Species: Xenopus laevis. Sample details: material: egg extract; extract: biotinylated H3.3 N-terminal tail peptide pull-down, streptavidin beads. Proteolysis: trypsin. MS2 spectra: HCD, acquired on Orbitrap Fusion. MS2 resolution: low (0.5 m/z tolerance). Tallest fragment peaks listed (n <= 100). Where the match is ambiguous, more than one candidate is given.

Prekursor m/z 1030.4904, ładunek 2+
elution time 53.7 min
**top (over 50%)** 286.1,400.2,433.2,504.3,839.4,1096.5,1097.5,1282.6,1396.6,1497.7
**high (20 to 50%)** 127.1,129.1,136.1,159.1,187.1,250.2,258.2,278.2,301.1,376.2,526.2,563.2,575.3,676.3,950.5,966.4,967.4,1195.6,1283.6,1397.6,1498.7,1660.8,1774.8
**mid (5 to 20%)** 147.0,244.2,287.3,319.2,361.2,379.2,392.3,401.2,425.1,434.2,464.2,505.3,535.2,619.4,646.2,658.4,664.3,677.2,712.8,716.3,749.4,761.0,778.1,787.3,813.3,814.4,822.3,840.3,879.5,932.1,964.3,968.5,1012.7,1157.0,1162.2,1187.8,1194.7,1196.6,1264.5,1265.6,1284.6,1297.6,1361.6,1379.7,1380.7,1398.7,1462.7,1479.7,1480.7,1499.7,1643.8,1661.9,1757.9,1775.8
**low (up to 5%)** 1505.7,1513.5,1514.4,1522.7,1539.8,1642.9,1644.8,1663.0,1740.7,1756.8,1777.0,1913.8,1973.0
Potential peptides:
* VWNYTNSVEQYTAAGGTAK (near certain)
Modifications: none; Molecular formula: C91H134N24O31; Theoretical neutral mass: 2058.9647 Da; Backbone bonds with an ion: 16 of 18; Neutral mass: 2058.966 Da; Order not fixed by the main ion series: V1-W2, T17-A18
Peaks accounted for: 147.0: y1 +K; 319.2: y3 +TA; 376.2: y4 +G; 433.2: y5 +G; 504.3: y6 +A; 575.3: y7 +A; 676.3: y8 +T; 839.4: y9 +Y; 967.4: y10 +Q; 1096.5: y11 +E; 1195.6: y12 +V; 1282.6: y13 +S; 1396.6: y14 +N; 1497.7: y15 +T; 749.4: y15²⁺; 1660.8: y16 +Y; 1774.8: y17 +N; 286.1: b2 +VW; 400.2: b3 +N; 563.2: b4 +Y; 664.3: b5 +T; 964.3: b8 +NSV; 1913.8: b18; 129.1: y1-H2O; 301.1: y3-H2O; 658.4: y8-H2O; 950.5: y10-NH3; 1264.5: y13-H2O; 1479.7: y15-H2O; 1480.7: y15-NH3; 1642.9: y16-H2O; 1643.8: y16-NH3; 1756.8: y17-H2O; 1757.9: y17-NH3; 646.2: b5-H2O; 1539.8: b13-NH3; 258.2: a2; 535.2: a4; 136.1: immonium Y; 159.1: immonium W; 401.2: b3 13C; 434.2: y5 13C; 505.3: y6 13C; 677.2: y8 13C; 840.3: y9 13C; 968.5: y10 13C; 1097.5: y11 13C; 1196.6: y12 13C; 1283.6: y13 13C; 1397.6: y14 13C; 1498.7: y15 13C; 1644.8: y16-NH3 13C; 1661.9: y16 13C; 1775.8: y17 13C